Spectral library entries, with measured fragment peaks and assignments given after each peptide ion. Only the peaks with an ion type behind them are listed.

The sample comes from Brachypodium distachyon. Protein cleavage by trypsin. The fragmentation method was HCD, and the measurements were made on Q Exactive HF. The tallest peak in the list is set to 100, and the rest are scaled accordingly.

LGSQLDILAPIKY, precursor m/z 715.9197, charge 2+
136.076 = 8 "imm(Y)"; 143.118 = 8 "a(2)"; 171.113 = 32 "b(2)"
183.149 = 17 "internal-PI-CO"; 211.144 = 20 "internal-PI"; 216.098 = 27 "internal-SQ"
242.186 = 9 "internal-IK"; 255.108 = 7 "internal-GSQ-H2O"; 258.144 = 9 "b(3)"
273.119 = 14 "internal-GSQ"; 282.180 = 10 "internal-LAP"; 293.150 = 8 "y(2)-NH3"
310.176 = 90 "y(2)"; 339.239 = 48 "internal-PIK"; 342.202 = 11 "internal-LDI"
368.193 = 16 "b(4)-H2O"; 386.203 = 19 "b(4)"; 410.277 = 11 "internal-APIK"
413.238 = 8 "internal-DILA"; 471.291 = 8 "a(5)"; 499.288 = 7 "b(5)"
520.313 = 100 "y(4)"; 591.350 = 38 "y(5)"; 596.304 = 9 "b(6)-H2O"
614.315 = 14 "b(6)"; 704.435 = 19 "y(6)"; 709.388 = 7 "b(7)-H2O"
727.403 = 9 "b(7)"; 817.519 = 13 "y(7)"; 932.546 = 33 "y(8)"
1045.627 = 22 "y(9)"; 1317.741 = 11 "y(12)"
Confidence: secure, 99%

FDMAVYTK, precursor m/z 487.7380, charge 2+
120.081 = 100 "imm(F)"; 129.103 = 15 "y(1)-H2O"; 130.085 = 4 "y(1)-NH3"
136.076 = 10 "imm(Y)"; 143.118 = 3 "internal-AV-CO"; 147.113 = 10 "y(1)"
171.113 = 5 "internal-AV"; 203.085 = 4 "internal-MA"; 235.107 = 20 "a(2)"
248.160 = 11 "y(2)"; 263.103 = 18 "b(2)"; 302.152 = 6 "internal-MAV"
318.111 = 7 "internal-DMA"; 411.223 = 13 "y(3)"; 510.289 = 5 "y(4)"
581.328 = 7 "y(5)"; 712.370 = 11 "y(6)"; 827.392 = 9 "y(7)"
Confidence: secure, 99%